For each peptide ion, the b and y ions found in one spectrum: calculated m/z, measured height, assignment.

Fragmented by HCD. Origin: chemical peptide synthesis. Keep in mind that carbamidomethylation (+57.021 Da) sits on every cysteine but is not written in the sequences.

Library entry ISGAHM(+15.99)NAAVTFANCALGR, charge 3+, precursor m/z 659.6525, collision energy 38
• MZ 175.119 | h 49 | annotation y1+
• MZ 201.123 | h 25 | annotation b2+
• MZ 232.140 | h 23 | annotation y2+
• MZ 258.145 | h 9 | annotation b3+
• MZ 345.224 | h 21 | annotation y3+
• MZ 364.163 | h 3 | annotation b7++
• MZ 399.682 | h 14 | annotation b8++
• MZ 416.262 | h 29 | annotation y4+
• MZ 435.200 | h 5 | annotation b9++
• MZ 466.241 | h 5 | annotation b5+
• MZ 535.258 | h 3 | annotation b11++
• MZ 576.292 | h 32 | annotation y5+
• MZ 613.276 | h 5 | annotation b6+
• MZ 690.335 | h 69 | annotation y6+
• MZ 727.319 | h 11 | annotation b7+
• MZ 761.372 | h 100 | annotation y7+
• MZ 798.356 | h 24 | annotation b8+
• MZ 869.393 | h 46 | annotation b9+
• MZ 908.441 | h 57 | annotation y8+
• MZ 968.462 | h 16 | annotation b10+
• MZ 1009.488 | h 52 | annotation y9+
• MZ 1108.557 | h 17 | annotation y10+

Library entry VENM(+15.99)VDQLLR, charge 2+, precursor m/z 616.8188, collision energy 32
• MZ 175.119 | h 35 | annotation y1+
• MZ 229.118 | h 47 | annotation b2+
• MZ 288.203 | h 21 | annotation y2+
• MZ 343.161 | h 21 | annotation b3+
• MZ 401.287 | h 15 | annotation y3+
• MZ 445.742 | h 7 | annotation y7++
• MZ 490.197 | h 15 | annotation b4+
• MZ 502.763 | h 15 | annotation y8++
• MZ 529.346 | h 37 | annotation y4+
• MZ 644.373 | h 100 | annotation y5+
• MZ 743.441 | h 75 | annotation y6+
• MZ 890.476 | h 21 | annotation y7+
• MZ 1004.519 | h 39 | annotation y8+
• MZ 1133.562 | h 6 | annotation y9+

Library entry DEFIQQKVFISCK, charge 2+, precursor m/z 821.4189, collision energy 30
• MZ 147.113 | h 23 | annotation y1+
• MZ 245.077 | h 74 | annotation b2+
• MZ 307.143 | h 38 | annotation y2+
• MZ 392.145 | h 100 | annotation b3+
• MZ 394.175 | h 79 | annotation y3+
• MZ 505.229 | h 25 | annotation b4+
• MZ 507.260 | h 26 | annotation y4+
• MZ 569.308 | h 5 | annotation y9++
• MZ 625.850 | h 25 | annotation y10++
• MZ 633.288 | h 5 | annotation b5+
• MZ 654.328 | h 51 | annotation y5+
• MZ 699.384 | h 42 | annotation y11++
• MZ 753.396 | h 29 | annotation y6+
• MZ 761.346 | h 12 | annotation b6+
• MZ 763.905 | h 20 | annotation y12++
• MZ 881.491 | h 34 | annotation y7+
• MZ 988.510 | h 29 | annotation b8+
• MZ 1009.550 | h 37 | annotation y8+
• MZ 1135.578 | h 13 | annotation b9+
• MZ 1137.609 | h 50 | annotation y9+
• MZ 1248.662 | h 5 | annotation b10+
• MZ 1250.693 | h 20 | annotation y10+

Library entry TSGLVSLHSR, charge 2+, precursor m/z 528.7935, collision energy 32
• MZ 175.119 | h 7 | annotation y1+
• MZ 189.087 | h 20 | annotation b2+
• MZ 246.108 | h 31 | annotation b3+
• MZ 262.151 | h 10 | annotation y2+
• MZ 300.167 | h 4 | annotation y5++
• MZ 349.701 | h 13 | annotation y6++
• MZ 359.193 | h 22 | annotation b4+
• MZ 399.210 | h 20 | annotation y3+
• MZ 406.243 | h 6 | annotation y7++
• MZ 434.754 | h 22 | annotation y8++
• MZ 458.261 | h 5 | annotation b5+
• MZ 478.270 | h 19 | annotation y9++
• MZ 512.294 | h 17 | annotation y4+
• MZ 599.326 | h 100 | annotation y5+
• MZ 698.394 | h 84 | annotation y6+
• MZ 811.478 | h 10 | annotation y7+
• MZ 868.500 | h 46 | annotation y8+
• MZ 955.532 | h 7 | annotation y9+

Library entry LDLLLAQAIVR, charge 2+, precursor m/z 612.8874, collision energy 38
• MZ 175.119 | h 28 | annotation y1+
• MZ 229.118 | h 73 | annotation b2+
• MZ 274.187 | h 8 | annotation y2+
• MZ 342.202 | h 49 | annotation b3+
• MZ 387.271 | h 6 | annotation y3+
• MZ 455.286 | h 7 | annotation b4+
• MZ 458.309 | h 15 | annotation y4+
• MZ 586.367 | h 28 | annotation y5+
• MZ 657.404 | h 98 | annotation y6+
• MZ 770.488 | h 100 | annotation y7+
• MZ 883.572 | h 73 | annotation y8+
• MZ 996.656 | h 12 | annotation y9+
• MZ 1111.683 | h 16 | annotation y10+

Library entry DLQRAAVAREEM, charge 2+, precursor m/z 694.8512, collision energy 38
• MZ 150.058 | h 15 | annotation y1+
• MZ 229.118 | h 15 | annotation b2+
• MZ 279.101 | h 1 | annotation y2+
• MZ 328.180 | h 3 | annotation b6++
• MZ 357.177 | h 4 | annotation b3+
• MZ 491.283 | h 20 | annotation b9++
• MZ 513.278 | h 12 | annotation b4+
• MZ 516.766 | h 5 | annotation y9++
• MZ 555.804 | h 9 | annotation b10++
• MZ 564.245 | h 7 | annotation y4+
• MZ 580.796 | h 7 | annotation y10++
• MZ 584.315 | h 4 | annotation b5+
• MZ 620.326 | h 20 | annotation b11++
• MZ 635.282 | h 19 | annotation y5+
• MZ 637.338 | h 100 | annotation y11++
• MZ 655.352 | h 18 | annotation b6+
• MZ 734.350 | h 16 | annotation y6+
• MZ 754.421 | h 26 | annotation b7+
• MZ 805.387 | h 26 | annotation y7+
• MZ 825.458 | h 15 | annotation b8+
• MZ 876.424 | h 45 | annotation y8+